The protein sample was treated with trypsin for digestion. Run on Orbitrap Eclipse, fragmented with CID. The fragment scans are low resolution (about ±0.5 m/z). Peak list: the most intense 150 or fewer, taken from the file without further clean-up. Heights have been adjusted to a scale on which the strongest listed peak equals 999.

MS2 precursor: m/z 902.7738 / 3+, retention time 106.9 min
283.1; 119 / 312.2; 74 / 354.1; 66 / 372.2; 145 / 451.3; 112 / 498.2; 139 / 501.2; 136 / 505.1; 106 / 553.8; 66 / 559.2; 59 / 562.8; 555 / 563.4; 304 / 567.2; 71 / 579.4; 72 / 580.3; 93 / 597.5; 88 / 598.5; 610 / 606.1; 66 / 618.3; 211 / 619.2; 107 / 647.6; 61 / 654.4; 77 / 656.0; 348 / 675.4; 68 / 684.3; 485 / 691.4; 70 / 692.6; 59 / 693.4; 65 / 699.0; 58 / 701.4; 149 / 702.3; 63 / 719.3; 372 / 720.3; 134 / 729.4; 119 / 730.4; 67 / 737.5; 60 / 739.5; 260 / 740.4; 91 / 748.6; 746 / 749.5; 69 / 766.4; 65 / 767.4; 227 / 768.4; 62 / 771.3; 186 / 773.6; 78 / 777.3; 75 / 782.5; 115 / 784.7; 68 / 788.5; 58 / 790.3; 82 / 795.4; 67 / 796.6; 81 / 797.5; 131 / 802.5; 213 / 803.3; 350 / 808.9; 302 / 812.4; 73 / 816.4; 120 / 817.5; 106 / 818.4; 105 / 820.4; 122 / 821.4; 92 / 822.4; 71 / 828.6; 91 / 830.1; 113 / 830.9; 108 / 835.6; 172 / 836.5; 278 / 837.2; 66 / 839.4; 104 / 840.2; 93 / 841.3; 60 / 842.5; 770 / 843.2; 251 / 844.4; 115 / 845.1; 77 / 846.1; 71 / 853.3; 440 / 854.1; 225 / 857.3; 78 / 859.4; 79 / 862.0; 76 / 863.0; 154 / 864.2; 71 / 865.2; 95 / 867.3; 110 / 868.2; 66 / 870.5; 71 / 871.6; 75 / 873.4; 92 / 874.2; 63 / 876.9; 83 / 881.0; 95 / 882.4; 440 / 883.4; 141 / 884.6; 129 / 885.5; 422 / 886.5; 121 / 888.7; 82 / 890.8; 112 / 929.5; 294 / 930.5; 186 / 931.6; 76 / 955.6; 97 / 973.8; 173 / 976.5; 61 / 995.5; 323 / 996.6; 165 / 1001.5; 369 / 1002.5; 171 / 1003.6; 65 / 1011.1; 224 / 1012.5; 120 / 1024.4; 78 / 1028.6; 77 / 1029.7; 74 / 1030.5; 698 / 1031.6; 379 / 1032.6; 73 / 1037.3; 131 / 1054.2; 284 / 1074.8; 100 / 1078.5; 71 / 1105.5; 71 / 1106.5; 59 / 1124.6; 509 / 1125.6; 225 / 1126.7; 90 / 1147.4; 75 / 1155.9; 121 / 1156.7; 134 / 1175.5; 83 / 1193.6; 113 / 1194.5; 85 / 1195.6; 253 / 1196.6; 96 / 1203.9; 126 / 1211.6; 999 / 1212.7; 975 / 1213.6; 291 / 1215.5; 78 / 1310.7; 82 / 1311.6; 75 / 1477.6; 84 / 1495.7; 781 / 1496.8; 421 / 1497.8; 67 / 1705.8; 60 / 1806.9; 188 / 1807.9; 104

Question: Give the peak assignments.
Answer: 283.1: y2+, 559.2: y4+, 803.3: y6+, 1001.5: y8+, 1211.6: y10+, 567.2: b2+, 654.4: b3+, 767.4: b4+, 882.4: b5+, 995.5: b6+, 1124.6: b7+, 562.8: b7++, 1195.6: b8+, 598.5: b8++, 1310.7: b9+, 656.0: b9++, 684.3: b10++, 1495.7: b11+, 748.6: b11++, 1705.8: b13+, 853.3: b13++, 1806.9: b14+, 1074.8: b17++, 675.4: b10-H2O++, 739.5: b11-H2O++ or a4+, 768.4: b4+ isotope, 883.4: b5+ isotope, 996.6: b6+ isotope, 1002.5: y8+ isotope, 1125.6: b7+ isotope, 1196.6: b8+ isotope, 1311.6: b9+ isotope, 1496.8: b11+ isotope, 1807.9: b14+ isotope

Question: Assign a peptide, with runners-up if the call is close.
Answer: (+304.21)-DFSLDLEADGQPLTPDEYLTY
Estimated confidence: 0.99

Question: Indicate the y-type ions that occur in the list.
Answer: y2, y4, y6, y8 and y10.

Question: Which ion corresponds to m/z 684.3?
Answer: m/z 684.3 is due to b10++, that is, the first 10 residues (DFSLDLEADG), charge 2+.